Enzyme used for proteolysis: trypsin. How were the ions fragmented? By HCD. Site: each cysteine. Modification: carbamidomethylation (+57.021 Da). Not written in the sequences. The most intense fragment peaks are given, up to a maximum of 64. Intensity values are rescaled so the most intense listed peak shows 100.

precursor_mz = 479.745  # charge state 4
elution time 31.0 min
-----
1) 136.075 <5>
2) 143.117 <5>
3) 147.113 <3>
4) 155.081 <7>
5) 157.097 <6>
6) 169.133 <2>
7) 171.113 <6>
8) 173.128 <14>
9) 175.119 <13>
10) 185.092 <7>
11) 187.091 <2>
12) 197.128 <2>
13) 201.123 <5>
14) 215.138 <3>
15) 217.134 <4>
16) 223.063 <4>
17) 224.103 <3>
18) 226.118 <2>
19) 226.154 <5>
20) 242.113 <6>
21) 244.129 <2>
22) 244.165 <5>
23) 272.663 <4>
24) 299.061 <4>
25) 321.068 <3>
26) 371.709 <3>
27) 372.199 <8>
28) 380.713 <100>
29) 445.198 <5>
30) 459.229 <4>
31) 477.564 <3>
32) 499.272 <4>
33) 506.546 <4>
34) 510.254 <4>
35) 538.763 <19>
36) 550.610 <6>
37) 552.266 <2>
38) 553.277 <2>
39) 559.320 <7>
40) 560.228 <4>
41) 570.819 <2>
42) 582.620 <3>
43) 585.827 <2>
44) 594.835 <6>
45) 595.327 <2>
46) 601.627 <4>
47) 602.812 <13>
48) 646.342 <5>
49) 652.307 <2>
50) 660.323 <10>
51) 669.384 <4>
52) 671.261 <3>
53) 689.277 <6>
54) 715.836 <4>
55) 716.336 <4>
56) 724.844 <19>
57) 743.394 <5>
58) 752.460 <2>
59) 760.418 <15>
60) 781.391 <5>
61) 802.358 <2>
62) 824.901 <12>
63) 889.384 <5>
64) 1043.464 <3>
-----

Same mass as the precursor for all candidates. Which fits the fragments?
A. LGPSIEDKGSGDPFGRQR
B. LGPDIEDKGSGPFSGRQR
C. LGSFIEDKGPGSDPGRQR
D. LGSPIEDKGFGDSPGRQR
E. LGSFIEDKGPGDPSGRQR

Which one? A, LGPSIEDKGSGDPFGRQR. Counting the matched b and y ions gives 13 for A, 5 for B, 5 for C, 11 for D and 4 for E.

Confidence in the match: 0.99
Identified fragments:
a2	143.12
GP internal	155.08
PS-CO internal	157.10
b2	171.11
SI-CO internal	173.13
y1	175.12
PS internal	185.09
SI internal	201.12
GPS-H2O internal	224.10
GPS internal	242.11
DK internal	244.13
y6-NH3(2+)	372.20
y6(2+)	380.71
y4-NH3	499.27
y9(2+)	510.25
y10(2+)	538.76
y16(3+)	582.62
y17(3+)	601.63
y11(2+)	602.81
y5-NH3	646.34
y12(2+)	660.32
y13-H2O(2+)	715.84
y13-NH3(2+)	716.34
y13(2+)	724.84
y6-NH3	743.39
y6	760.42
y14(2+)	781.39
y15(2+)	824.90